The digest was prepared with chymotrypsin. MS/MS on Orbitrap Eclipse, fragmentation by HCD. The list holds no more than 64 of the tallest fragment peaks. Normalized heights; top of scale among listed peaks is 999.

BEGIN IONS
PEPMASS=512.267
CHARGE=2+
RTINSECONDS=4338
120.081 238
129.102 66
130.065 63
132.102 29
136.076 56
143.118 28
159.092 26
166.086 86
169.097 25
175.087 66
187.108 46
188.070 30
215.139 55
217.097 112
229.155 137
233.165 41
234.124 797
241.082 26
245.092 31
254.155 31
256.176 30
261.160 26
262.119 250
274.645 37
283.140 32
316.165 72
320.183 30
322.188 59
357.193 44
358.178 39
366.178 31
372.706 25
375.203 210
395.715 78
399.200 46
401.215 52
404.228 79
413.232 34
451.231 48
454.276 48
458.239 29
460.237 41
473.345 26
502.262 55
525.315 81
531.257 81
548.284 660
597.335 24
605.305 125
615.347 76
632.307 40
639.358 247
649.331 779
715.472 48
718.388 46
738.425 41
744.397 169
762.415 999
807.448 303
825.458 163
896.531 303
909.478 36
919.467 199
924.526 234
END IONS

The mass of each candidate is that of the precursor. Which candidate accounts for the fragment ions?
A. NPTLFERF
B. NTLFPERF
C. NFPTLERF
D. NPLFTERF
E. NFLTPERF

Choose E, NFLTPERF. Number of matched b and y ions: 4 for A, 6 for B, 6 for C, 4 for D and 10 for E.

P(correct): 0.99
Explained peaks: 166.086 y1, 322.188 y2, 451.231 y3, 548.284 y4, 274.645 y4(2+), 649.331 y5, 762.415 y6, 909.478 y7, 262.119 b2, 375.203 b3, 531.257 y4-NH3, 632.307 y5-NH3, 316.165 y5-H2O(2+), 372.706 y6-H2O(2+), 245.092 b2-NH3, 357.193 b3-H2O, 358.178 b3-NH3, 458.239 b4-H2O, 234.124 a2, 215.139 internal LT, 233.165 internal FL-CO, 261.160 internal FL, 120.081 immonium F